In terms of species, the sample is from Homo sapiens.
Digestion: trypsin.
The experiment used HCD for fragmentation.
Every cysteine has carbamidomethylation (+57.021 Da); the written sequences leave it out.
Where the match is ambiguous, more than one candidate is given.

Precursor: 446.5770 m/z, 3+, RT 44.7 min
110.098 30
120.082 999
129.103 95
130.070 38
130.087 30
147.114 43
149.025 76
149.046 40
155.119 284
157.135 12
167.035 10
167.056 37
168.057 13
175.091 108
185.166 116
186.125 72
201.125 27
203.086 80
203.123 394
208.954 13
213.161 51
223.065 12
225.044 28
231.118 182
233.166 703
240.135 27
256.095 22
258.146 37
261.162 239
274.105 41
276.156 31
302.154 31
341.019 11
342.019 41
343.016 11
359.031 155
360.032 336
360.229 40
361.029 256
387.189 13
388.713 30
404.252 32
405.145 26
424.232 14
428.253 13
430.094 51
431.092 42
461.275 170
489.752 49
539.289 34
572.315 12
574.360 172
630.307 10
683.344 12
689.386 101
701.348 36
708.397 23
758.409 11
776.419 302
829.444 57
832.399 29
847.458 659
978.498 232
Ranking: {"FLVMASDLGKEK": "confident"}
Elemental formula: C60H100N14O18S | Monoisotopic mass: 1336.7061 Da | Precursor error: +2.3 ppm | Intensity explained: 76% | Cleavages seen: 10 of 11 | Protein match: EP300-interacting inhibitor of differentiation 3 (EID3, Q8N140) | Neutral mass: 1336.709 Da
Identified fragments:
110.098 30 (?)
120.082 999 (imm(F))
129.103 95 (y_1-H2O)
130.070 38 (y_2-NH3 2+)
130.087 30 (y_1-NH3)
147.114 43 (y_1)
149.025 76 (?)
149.046 40 (?)
155.119 284 (?)
157.135 12 (?)
167.035 10 (?)
167.056 37 (?)
168.057 13 (?)
175.091 108 (internal-MA-CO)
185.166 116 (internal-LV-CO)
186.125 72 (internal-GK)
201.125 27 (?)
203.086 80 (internal-MA)
203.123 394 (internal-VM-CO)
208.954 13 (?)
213.161 51 (internal-LV)
223.065 12 (?)
225.044 28 (?)
231.118 182 (internal-VM)
233.166 703 (a_2)
240.135 27 (?)
256.095 22 (internal-ASD-H2O)
258.146 37 (y_2-H2O)
261.162 239 (b_2)
274.105 41 (internal-ASD)
276.156 31 (y_2)
302.154 31 (internal-VMA)
341.019 11 (?)
342.019 41 (?)
343.016 11 (?)
359.031 155 (?)
360.032 336 (?)
360.229 40 (b_3)
361.029 256 (?)
387.189 13 (internal-ASDL)
388.713 30 (y_7 2+)
404.252 32 (y_3)
405.145 26 (internal-MASD)
424.232 14 (y_8 2+)
428.253 13 (internal-LGKE)
430.094 51 (?)
431.092 42 (?)
461.275 170 (y_4)
489.752 49 (y_9 2+)
539.289 34 (y_10 2+)
572.315 12 (?)
574.360 172 (y_5)
630.307 10 (?)
683.344 12 (?)
689.386 101 (y_6)
701.348 36 (?)
708.397 23 (?)
758.409 11 (y_7-H2O)
776.419 302 (y_7)
829.444 57 (y_8-H2O)
832.399 29 (?)
847.458 659 (y_8)
978.498 232 (y_9)